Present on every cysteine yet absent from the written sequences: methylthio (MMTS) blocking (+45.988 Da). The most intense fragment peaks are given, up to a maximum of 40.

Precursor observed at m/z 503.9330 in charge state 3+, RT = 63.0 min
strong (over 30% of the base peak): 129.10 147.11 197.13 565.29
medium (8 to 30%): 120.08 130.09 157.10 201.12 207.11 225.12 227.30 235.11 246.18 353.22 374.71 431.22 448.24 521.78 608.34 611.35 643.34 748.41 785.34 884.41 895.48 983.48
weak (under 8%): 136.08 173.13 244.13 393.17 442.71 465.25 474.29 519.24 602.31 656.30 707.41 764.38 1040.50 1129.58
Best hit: (pyro)-ELGVSFFHHEVVK (prob. 0.65)
Measured neutral mass: 1508.777 Da
Labelled peaks: 147.11 is y1 +K; 246.18 is y2 +V; 173.13 is y3(2+) +V; 474.29 is y4 +E; 611.35 is y5 +H; 748.41 is y6 +H; 374.71 is y6(2+); 895.48 is y7 +F; 448.24 is y7(2+); 521.78 is y8(2+) +F; 1129.58 is y9 +S; 565.29 is y9(2+); 643.34 is y11(2+) +GV; 225.12 is b2 +(pyro)-EL; 129.10 is y1-H2O; 130.09 is y1-NH3; 207.11 is b2-H2O; 197.13 is a2; 157.10 is internal GV; 235.11 is internal SF; 244.13 is internal GVS; 465.25 is internal HEVV; 519.24 is internal SFFH; 120.08 is imm(F)

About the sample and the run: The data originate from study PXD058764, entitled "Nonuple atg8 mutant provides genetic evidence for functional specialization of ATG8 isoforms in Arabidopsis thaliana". Species: Arabidopsis thaliana. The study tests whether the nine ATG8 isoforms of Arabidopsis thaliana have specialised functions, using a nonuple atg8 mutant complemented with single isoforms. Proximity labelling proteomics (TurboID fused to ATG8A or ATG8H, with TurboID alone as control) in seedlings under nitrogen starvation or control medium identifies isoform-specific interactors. Recorded for this sample: strain: Col-0; material: seedlings, 7-day-old; extract: streptavidin pull-down of biotinylated proteins, on-bead trypsin digest. Enzymatic digestion was performed using trypsin. Instrument: Orbitrap Exploris 480 (fragmentation by HCD).